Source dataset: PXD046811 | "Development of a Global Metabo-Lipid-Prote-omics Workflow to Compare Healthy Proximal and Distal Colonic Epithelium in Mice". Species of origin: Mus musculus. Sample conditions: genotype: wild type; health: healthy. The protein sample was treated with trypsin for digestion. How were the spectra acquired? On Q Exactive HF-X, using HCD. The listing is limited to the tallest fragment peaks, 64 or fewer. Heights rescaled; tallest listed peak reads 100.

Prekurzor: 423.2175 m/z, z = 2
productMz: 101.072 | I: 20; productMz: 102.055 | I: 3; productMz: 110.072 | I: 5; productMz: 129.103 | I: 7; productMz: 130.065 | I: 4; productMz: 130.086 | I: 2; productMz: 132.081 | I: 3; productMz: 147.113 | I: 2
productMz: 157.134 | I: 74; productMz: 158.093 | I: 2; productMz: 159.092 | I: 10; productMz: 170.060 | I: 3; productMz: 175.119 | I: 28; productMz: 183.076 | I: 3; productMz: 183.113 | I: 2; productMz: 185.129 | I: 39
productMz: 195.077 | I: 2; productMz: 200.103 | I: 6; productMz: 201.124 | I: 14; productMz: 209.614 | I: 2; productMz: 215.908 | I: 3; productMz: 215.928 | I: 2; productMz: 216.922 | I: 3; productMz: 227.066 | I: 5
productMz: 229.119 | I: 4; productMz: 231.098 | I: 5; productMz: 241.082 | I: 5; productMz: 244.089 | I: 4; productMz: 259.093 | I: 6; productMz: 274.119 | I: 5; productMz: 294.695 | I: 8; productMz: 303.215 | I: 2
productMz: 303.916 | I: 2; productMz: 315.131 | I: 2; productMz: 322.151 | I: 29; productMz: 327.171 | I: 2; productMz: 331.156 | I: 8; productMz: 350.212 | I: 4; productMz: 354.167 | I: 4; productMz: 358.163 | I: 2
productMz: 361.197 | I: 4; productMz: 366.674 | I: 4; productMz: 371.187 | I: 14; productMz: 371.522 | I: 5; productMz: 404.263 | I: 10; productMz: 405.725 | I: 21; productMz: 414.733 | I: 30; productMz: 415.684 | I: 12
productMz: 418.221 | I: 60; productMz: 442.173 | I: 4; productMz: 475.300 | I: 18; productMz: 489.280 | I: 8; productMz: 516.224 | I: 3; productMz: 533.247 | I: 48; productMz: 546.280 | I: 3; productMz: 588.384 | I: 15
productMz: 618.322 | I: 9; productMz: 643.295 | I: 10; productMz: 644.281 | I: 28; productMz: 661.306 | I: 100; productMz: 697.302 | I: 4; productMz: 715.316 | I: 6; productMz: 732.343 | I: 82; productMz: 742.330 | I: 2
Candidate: LAQDGWR (0.99)
Modified residues: none | Elemental formula: C37H56N12O11 | Calculated mass: 844.4192 Da | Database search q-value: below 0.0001 | From protein: Alpha-N-acetylgalactosaminidase (Naga, Q9QWR8) | Measured neutral mass: 844.420 Da | Order not shown by the fragments: none
Assignments: 101.07 is immonium Q, 157.13 is a2, 158.09 is y1-NH3, 159.09 is immonium W, 175.12 is y1, 185.13 is b2, 200.10 is AQ internal, 315.13 is AQD internal, 322.15 is y5-H2O++, 331.16 is y5++, 358.16 is y6-NH3++, 361.20 is y2, 366.67 is y6++, 418.22 is y3, 516.22 is y4-NH3, 533.25 is y4, 643.30 is y5-H2O, 644.28 is y5-NH3, 661.31 is y5, 715.32 is y6-NH3, 732.34 is y6